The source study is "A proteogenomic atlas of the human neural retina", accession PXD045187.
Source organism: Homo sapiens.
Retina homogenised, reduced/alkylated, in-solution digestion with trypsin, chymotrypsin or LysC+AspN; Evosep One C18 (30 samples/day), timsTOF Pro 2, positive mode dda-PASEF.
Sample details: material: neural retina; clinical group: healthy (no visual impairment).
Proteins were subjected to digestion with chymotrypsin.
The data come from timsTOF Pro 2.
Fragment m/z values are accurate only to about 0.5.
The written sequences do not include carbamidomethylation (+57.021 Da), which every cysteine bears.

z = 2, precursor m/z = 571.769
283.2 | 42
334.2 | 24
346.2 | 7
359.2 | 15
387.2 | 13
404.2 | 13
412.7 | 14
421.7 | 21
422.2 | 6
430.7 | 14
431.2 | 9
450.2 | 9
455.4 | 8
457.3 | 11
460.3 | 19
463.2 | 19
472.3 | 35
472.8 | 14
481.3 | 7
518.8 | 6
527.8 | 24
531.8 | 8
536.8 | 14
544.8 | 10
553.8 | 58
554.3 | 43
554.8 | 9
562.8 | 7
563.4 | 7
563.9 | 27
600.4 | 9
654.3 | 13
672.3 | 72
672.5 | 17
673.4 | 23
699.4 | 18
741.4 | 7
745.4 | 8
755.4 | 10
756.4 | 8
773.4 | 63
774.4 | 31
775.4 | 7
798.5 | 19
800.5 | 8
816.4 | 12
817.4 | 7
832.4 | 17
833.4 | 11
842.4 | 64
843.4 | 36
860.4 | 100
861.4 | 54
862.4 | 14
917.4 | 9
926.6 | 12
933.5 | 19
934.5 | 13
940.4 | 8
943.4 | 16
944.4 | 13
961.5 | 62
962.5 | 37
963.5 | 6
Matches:
#1 TTRTPDTSTY (confident)
Formula: C47H75N13O20
Explained intensity: 52%
Cleavages seen: 7 of 9
Protein match: Microtubule-associated protein 1B (MAP1B, P46821)
Position in protein: 2031-2040
Taxon: Homo sapiens
Precursor neutral mass: 1141.523 Da
Assignments:
283.2 | 42 y(2)
334.2 | 24 ?
346.2 | 7 ?
359.2 | 15 b(3)
387.2 | 13 ?
404.2 | 13 ?
412.7 | 14 ?
421.7 | 21 ?
422.2 | 6 ?
430.7 | 14 ?
431.2 | 9 ?
450.2 | 9 ?
455.4 | 8 ?
457.3 | 11 ?
460.3 | 19 b(4)
463.2 | 19 ?
472.3 | 35 ?
472.8 | 14 ?
481.3 | 7 b(9) 2+
518.8 | 6 ?
527.8 | 24 ?
531.8 | 8 ?
536.8 | 14 ?
544.8 | 10 ?
553.8 | 58 ?
554.3 | 43 ?
554.8 | 9 ?
562.8 | 7 parent-H2O 2+
563.4 | 7 ?
563.9 | 27 ?
600.4 | 9 ?
654.3 | 13 b(6)-H2O
672.3 | 72 b(6)
672.5 | 17 ?
673.4 | 23 ?
699.4 | 18 ?
741.4 | 7 ?
745.4 | 8 a(7)
755.4 | 10 b(7)-H2O
756.4 | 8 ?
773.4 | 63 b(7)
774.4 | 31 b(7) iso1
775.4 | 7 ?
798.5 | 19 ?
800.5 | 8 ?
816.4 | 12 ?
817.4 | 7 ?
832.4 | 17 a(8)
833.4 | 11 ?
842.4 | 64 b(8)-H2O
843.4 | 36 b(8)-H2O iso1
860.4 | 100 b(8)
861.4 | 54 b(8) iso1
862.4 | 14 ?
917.4 | 9 ?
926.6 | 12 ?
933.5 | 19 a(9)
934.5 | 13 ?
940.4 | 8 y(8)
943.4 | 16 b(9)-H2O
944.4 | 13 ?
961.5 | 62 b(9)
962.5 | 37 b(9) iso1
963.5 | 6 ?